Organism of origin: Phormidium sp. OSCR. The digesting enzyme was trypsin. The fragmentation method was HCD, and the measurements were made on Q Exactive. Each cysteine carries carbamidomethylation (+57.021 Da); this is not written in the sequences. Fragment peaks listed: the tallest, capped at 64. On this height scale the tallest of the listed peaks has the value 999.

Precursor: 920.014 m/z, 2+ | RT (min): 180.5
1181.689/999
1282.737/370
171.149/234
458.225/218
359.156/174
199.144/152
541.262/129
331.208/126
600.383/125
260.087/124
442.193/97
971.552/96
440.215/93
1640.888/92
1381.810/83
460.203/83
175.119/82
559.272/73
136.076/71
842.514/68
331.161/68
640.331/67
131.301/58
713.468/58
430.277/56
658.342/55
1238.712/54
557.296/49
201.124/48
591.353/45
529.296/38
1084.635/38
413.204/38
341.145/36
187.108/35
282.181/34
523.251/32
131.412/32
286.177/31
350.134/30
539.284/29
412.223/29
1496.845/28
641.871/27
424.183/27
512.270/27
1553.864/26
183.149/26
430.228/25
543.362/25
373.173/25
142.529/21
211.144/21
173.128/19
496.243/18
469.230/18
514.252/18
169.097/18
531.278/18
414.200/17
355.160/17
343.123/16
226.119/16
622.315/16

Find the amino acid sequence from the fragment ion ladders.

The neutral mass is 1838.013 Da for the 2+ precursor at m/z 920.014.

y ions read from the C-terminal end; the starting point is water plus a proton (19.018):
y1 175.119: +156.101 = R
y(n) 331.208: +156.089 = possibly R, or G + V
y(n) 430.277: +99.069 = V
y(n) 543.362: +113.085 = L/I
y(n) 600.383: +57.021 = G
y(n) 713.468: +113.085 = L/I
y(n) 842.514: +129.046 = E
y(n) 971.552: +129.038 = E
y(n) 1084.635: +113.083 = L/I
y(n) 1181.689: +97.054 = P
y(n) 1282.737: +101.048 = T
y(n) 1381.810: +99.073 = V
y(n) 1496.845: +115.035 = D
y(n) 1553.864: +57.019 = G
y(n) 1640.888: +87.024 = S
Mass difference, last y ion to MH+: 198.13 = maybe V + V

b ladder, starting at 1.007 for a proton, read from the N-terminus:
b2 199.144: +198.137 = maybe V + V
b3 286.177: +87.033 = S
b5 458.225: +172.048 = possibly D + G
b6 557.296: +99.071 = V
b7 658.342: +101.046 = T

Putting the steps together: <198.137>SGDVTPLEELGLV<156.089>R. This is not a full sequence. Any L could be I.

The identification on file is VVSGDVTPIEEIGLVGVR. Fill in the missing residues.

198.137: VV, 198.137 by calculation
156.089: GV, 156.090 by calculation
Calculated mass 1838.015 Da; observed 1838.013 Da.

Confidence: confident
Fragment assignments: 169.097 internal VS-H2O | 171.149 a2 | 173.128 internal VT-CO | 175.119 y1 | 183.149 internal PI-CO | 187.108 internal VS | 199.144 b2 | 201.124 internal VT | 211.144 internal PI | 260.087 internal SGD | 286.177 b3 | 331.208 y3 | 359.156 internal VSGD | 373.173 internal GDVT | 413.204 internal DVTP | 430.228 a5 | 430.277 y4 | 440.215 b5-H2O | 458.225 b5 | 469.230 internal PIEE | 529.296 a6 | 539.284 b6-H2O | 543.362 y5 | 557.296 b6 | 591.353 y11²⁺ | 600.383 y6 | 640.331 b7-H2O | 641.871 y12²⁺ | 658.342 b7 | 713.468 y7 | 842.514 y8 | 971.552 y9 | 1084.635 y10 | 1181.689 y11 | 1282.737 y12 | 1381.810 y13 | 1496.845 y14 | 1553.864 y15 | 1640.888 y16